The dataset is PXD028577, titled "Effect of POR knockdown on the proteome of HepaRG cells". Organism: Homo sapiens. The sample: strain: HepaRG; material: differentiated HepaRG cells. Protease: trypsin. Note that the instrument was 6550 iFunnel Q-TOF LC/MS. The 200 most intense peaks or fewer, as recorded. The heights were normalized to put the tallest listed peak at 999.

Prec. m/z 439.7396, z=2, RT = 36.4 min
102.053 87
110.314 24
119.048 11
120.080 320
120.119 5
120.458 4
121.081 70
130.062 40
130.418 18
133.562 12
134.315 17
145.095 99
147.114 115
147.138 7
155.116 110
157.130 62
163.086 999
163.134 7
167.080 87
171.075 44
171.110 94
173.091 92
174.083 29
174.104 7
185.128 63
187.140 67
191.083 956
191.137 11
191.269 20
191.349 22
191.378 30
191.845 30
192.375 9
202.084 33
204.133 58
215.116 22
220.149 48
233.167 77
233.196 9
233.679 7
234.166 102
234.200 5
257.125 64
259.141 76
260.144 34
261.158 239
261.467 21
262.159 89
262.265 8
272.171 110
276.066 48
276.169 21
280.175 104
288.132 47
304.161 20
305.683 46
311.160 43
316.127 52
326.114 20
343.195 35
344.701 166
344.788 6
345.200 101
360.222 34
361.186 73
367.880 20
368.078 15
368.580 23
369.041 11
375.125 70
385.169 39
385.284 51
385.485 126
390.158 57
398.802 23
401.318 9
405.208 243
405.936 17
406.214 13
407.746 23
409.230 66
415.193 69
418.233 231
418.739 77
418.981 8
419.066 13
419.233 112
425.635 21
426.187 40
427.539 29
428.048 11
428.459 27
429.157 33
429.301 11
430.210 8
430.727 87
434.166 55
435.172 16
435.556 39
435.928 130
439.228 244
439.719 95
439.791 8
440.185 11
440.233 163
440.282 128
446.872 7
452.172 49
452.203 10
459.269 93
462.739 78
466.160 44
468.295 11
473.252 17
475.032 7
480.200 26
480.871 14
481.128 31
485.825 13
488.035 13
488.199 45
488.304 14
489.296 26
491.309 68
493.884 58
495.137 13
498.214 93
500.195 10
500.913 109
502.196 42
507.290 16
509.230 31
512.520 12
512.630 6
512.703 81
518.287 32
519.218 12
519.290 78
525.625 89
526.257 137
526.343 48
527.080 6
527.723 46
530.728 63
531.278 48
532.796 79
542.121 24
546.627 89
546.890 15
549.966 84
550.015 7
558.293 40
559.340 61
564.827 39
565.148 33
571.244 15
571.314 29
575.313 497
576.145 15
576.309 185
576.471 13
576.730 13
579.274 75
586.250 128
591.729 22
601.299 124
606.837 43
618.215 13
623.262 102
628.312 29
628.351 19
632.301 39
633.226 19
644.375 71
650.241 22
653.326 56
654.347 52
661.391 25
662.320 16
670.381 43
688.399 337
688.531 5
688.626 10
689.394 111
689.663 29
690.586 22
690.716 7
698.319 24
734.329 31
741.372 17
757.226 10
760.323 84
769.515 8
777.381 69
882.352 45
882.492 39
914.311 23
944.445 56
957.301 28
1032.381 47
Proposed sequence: [Carbamyl]-FLGLTER (confidence 80%)
Assigned peaks: 163.086 = a1, 191.083 = b1, 575.313 = b5, 688.399 = y6, 120.080 = immonium F, 405.208 = y3, 344.701 = y6^2+, 345.200 = y6^2+ 13C, 430.727 = precursor-H2O^2+, 102.053 = immonium E, 361.186 = b3, 121.081 = immonium F 13C, 670.381 = y6-H2O, 558.293 = y5-NH3, 518.287 = y4, 276.169 = a2, 304.161 = b2, 406.214 = y3 13C